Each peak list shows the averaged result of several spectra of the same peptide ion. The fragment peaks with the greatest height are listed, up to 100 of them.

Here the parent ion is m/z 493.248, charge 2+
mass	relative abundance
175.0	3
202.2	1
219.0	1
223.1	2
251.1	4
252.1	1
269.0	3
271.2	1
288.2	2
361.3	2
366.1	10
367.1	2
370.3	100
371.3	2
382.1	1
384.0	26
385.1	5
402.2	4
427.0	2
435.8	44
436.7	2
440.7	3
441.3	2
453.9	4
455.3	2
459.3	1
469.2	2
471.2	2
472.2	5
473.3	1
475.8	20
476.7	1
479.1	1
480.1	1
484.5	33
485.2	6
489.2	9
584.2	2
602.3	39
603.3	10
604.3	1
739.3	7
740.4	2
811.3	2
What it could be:
1) DMHISNLR 99%
Modified residues: none | Formula: C40H68N14O13S | Calculated mass: 984.4811 Da | Intensity explained: 80% | Backbone bonds with an ion: 6 of 7 | Source protein: Transcriptional regulatory protein CpxR (cpxR, P0AE88) | Residues: 198-205 | Stretches of unproven order: N6-L7
Annotated peaks: y1 175.0 | b3-H2O 366.1 | b3-H2O 13C 367.1 | y6 2+ 370.3 | b3 384.0 | y3 402.2 | y7 2+ 435.8 | a4 469.2 | y4-H2O 471.2 | y4-NH3 472.2 | y4-NH3 13C 473.3 | prec-H2O 2+ 484.5 | y4 489.2 | y5 602.3 | y5 13C 603.3 | y6 739.3 | y6 13C 740.4 | b7 811.3

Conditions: Sample origin: Escherichia coli. Fragment ions were generated by CID. Fragment m/z values are accurate only to about 0.5.